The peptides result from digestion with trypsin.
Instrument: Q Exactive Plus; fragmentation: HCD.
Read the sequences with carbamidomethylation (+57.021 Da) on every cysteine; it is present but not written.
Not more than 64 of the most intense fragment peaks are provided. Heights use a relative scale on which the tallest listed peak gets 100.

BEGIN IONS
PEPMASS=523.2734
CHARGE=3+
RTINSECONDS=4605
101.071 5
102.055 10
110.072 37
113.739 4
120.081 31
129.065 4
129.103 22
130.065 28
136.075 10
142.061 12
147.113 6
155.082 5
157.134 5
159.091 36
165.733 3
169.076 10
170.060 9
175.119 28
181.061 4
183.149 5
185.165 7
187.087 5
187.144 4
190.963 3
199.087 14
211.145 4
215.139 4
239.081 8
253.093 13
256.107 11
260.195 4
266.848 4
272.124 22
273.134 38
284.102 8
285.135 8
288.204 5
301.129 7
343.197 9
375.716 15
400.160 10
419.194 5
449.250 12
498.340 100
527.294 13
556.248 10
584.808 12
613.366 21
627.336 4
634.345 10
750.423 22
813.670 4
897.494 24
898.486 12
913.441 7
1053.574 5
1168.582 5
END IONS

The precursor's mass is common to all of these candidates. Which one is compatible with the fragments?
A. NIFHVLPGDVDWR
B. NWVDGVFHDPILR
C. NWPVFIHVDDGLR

Option: B; peptide: NWVDGVFHDPILR. Series b and y, matched ions: 1 for A, 13 for B and 4 for C.

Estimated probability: 0.98
Interpreted peaks: 110.07 immonium H | 120.08 immonium F | 159.09 immonium W | 175.12 y1 | 183.15 int PI-CO | 211.15 int PI | 253.09 int HD | 272.12 int VDG | 273.13 a2 | 284.10 b2-NH3 | 285.14 int FH | 288.20 y2 | 301.13 b2 | 375.72 y6^2 | 400.16 int FHD | 419.19 int DGVF | 449.25 y7^2 | 498.34 y4 | 527.29 y9^2 | 584.81 y10^2 | 613.37 y5 | 634.35 y11^2 | 750.42 y6 | 897.49 y7 | 1053.57 y9